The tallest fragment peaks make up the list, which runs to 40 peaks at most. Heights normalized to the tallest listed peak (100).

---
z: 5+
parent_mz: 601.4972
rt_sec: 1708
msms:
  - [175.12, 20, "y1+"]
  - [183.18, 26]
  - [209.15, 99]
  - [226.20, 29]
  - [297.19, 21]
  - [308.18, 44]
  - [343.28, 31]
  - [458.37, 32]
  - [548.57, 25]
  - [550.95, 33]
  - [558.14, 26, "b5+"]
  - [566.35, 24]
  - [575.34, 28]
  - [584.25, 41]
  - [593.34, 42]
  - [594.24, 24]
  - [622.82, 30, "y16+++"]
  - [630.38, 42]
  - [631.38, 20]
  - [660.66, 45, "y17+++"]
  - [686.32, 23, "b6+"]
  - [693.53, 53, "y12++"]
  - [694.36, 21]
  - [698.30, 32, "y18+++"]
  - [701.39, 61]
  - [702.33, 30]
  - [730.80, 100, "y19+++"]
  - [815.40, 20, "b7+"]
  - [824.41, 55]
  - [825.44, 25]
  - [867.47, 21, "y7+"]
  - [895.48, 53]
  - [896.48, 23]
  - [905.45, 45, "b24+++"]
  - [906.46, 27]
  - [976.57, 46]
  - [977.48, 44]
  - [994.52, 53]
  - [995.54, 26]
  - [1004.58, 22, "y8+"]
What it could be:
* SPEEDQEPIISHQKPGKVHSNTFQDR	99%
Chemical formula: C128H199N39O45; Calculated monoisotopic mass: 3002.4482 Da; Precursor mass error: +0.5 ppm; Share of listed intensity explained: 30%; Bond coverage: 11 of 25; From protein: Elongin-A (Eloa, Q8CB77); Protein's organism: Mus musculus; Neutral mass: 3002.450 Da; Order taken from the database: S1-D5, S11-K14, P15-V18, S20-Q24

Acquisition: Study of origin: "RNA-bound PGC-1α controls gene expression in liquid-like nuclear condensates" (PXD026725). Derived from Mus musculus. Proteins were proteolysed with trypsin. Fragment m/z values are accurate only to about 0.5.